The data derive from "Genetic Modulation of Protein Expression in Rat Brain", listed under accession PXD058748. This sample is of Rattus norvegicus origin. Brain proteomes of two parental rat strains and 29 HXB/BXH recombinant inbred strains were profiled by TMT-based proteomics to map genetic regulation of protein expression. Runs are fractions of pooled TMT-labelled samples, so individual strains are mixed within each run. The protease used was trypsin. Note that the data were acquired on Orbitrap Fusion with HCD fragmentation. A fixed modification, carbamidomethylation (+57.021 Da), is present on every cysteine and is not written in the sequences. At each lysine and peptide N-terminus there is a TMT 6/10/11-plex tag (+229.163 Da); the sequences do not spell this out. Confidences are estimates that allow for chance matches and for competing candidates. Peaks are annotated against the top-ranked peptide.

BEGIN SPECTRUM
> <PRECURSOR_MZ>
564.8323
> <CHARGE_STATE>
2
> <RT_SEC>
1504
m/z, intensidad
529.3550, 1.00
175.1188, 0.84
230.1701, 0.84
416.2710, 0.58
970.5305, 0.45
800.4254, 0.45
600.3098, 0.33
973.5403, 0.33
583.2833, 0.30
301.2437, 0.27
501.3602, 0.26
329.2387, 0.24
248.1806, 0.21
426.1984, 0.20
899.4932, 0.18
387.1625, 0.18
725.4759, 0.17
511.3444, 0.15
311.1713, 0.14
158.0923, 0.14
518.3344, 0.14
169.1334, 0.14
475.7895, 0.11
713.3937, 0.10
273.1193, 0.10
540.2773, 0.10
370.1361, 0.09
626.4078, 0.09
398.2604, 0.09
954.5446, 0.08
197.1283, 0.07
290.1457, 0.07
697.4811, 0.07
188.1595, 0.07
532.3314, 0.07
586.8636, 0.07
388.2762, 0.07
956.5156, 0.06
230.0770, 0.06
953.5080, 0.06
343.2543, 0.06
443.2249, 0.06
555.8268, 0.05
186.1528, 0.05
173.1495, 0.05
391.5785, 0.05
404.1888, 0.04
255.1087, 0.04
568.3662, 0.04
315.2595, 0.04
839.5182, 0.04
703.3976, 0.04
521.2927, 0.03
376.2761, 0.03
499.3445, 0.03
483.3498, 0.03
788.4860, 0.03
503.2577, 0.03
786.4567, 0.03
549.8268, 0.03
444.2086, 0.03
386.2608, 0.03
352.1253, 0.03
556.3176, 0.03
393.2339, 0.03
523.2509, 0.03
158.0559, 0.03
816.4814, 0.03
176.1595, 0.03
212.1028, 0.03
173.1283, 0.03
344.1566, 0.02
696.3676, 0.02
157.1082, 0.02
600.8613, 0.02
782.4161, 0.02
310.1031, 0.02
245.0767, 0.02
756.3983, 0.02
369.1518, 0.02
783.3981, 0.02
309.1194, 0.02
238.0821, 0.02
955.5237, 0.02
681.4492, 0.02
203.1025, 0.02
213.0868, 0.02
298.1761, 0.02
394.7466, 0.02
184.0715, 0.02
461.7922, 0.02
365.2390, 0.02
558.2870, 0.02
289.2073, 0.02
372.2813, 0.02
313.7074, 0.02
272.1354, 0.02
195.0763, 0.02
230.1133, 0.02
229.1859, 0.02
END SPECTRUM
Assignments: y1-H2O at 157.1082 | y1-NH3 at 158.0923 | int. PV-CO at 169.1334 | y1 at 175.1188 | int. PV at 197.1283 | int. ND at 230.0770 | tag ion at 230.1701 | y2-H2O at 272.1354 | y2-NH3 at 273.1193 | y2 at 290.1457 | int. SLP at 298.1761 | a1 at 301.2437 | int. PVN at 311.1713 | b1 at 329.2387 | y3-NH3 at 387.1625 | a2 at 388.2762 | b2-H2O at 398.2604 | y3 at 404.1888 | b2 at 416.2710 | int. PVND at 426.1984 | a3 at 501.3602 | y4 at 503.2577 | b3-H2O at 511.3444 | b3 at 529.3550 | parent-H2O++ at 555.8268 | parent-NH3++ at 556.3176 | y5-NH3 at 583.2833 | y5 at 600.3098 | b4 at 626.4078 | y6-NH3 at 696.3676 | a5 at 697.4811 | y6 at 713.3937 | b5 at 725.4759 | y7-H2O at 782.4161 | y7-NH3 at 783.3981 | y7 at 800.4254 | b6 at 839.5182 | b7 at 954.5446
What it could be:
  VSLPVNDR - 99%
Modified residues: only the fixed ones
Elemental formula: C46[13C]4H86N13[15N]O15
Bond coverage: 7 of 7
Neutral mass: 1127.650 Da
Residues whose order the peaks leave open: none